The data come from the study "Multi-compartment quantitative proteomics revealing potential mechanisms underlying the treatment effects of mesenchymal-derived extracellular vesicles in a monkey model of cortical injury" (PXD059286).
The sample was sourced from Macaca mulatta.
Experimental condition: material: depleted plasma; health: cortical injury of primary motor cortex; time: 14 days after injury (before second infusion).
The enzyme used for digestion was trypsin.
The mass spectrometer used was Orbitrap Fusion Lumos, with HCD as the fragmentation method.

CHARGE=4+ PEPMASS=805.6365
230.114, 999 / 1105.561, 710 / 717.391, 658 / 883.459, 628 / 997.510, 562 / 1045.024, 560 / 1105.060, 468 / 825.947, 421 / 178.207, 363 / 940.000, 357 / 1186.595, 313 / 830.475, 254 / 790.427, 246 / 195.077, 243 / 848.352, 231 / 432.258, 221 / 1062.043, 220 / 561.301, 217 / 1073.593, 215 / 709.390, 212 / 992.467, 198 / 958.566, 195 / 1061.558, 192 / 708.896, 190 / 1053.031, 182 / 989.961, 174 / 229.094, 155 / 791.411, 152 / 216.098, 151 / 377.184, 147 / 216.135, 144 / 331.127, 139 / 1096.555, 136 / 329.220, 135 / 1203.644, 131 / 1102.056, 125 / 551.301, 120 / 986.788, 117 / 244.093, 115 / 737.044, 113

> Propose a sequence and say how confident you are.
TQFNNNEYSQDLDAYNTKDKIGVELSGR
Conf.: confident

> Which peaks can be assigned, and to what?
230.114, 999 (b2) / 1105.561, 710 (y20++ 13C) / 717.391, 658 (y7) / 883.459, 628 (y16++) / 997.510, 562 (y18++) / 1045.024, 560 (n/a) / 1105.060, 468 (y20++) / 825.947, 421 (y15++) / 178.207, 363 (n/a) / 940.000, 357 (y17++) / 1186.595, 313 (y21++) / 830.475, 254 (y8) / 790.427, 246 (y14++) / 195.077, 243 (n/a) / 848.352, 231 (b7) / 432.258, 221 (y4) / 1062.043, 220 (n/a) / 561.301, 217 (y5) / 1073.593, 215 (y10) / 709.390, 212 (n/a) / 992.467, 198 (n/a) / 958.566, 195 (y9) / 1061.558, 192 (n/a) / 708.896, 190 (y13++) / 1053.031, 182 (y19-NH3++) / 989.961, 174 (n/a) / 229.094, 155 (internal-NN) / 791.411, 152 (n/a) / 216.098, 151 (internal-SQ) / 377.184, 147 (b3) / 216.135, 144 (n/a) / 331.127, 139 (internal-SQD) / 1096.555, 136 (y20-NH3++) / 329.220, 135 (n/a) / 1203.644, 131 (n/a) / 1102.056, 125 (n/a) / 551.301, 120 (n/a) / 986.788, 117 (n/a) / 244.093, 115 (internal-NE) / 737.044, 113 (y20+++)

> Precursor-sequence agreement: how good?
The calculated m/z is 805.6352, so the error is +1.6 ppm.